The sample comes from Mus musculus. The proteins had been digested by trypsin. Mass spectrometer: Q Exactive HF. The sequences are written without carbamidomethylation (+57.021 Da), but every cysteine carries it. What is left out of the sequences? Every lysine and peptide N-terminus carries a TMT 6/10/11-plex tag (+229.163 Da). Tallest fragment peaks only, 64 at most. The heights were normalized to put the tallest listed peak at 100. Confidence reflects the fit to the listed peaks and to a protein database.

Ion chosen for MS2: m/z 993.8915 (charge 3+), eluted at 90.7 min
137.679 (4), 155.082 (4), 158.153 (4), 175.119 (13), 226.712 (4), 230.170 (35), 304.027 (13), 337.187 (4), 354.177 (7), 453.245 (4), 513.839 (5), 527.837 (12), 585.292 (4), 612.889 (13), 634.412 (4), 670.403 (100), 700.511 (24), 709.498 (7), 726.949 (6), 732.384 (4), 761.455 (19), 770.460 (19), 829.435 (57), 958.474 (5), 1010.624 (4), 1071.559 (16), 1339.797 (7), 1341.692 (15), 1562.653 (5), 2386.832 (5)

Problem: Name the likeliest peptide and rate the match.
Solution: LKPEQLGDISVGNVLEPGAGAVMAR
Conf.: 99%

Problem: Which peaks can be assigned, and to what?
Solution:
ion	m/z
b8^2	670.403
y9	829.435
intact tag	230.170
b2	700.511
b10^2	770.460
b10-H2O^2	761.455
y11	1071.559
y14	1341.692
y1	175.119
b7^2	612.889
b5^2	527.837
b8	1339.797
internal PGAGA	354.177
b9^2	726.949
y10	958.474
y8	732.384
internal PGAGAV	453.245
internal PG	155.082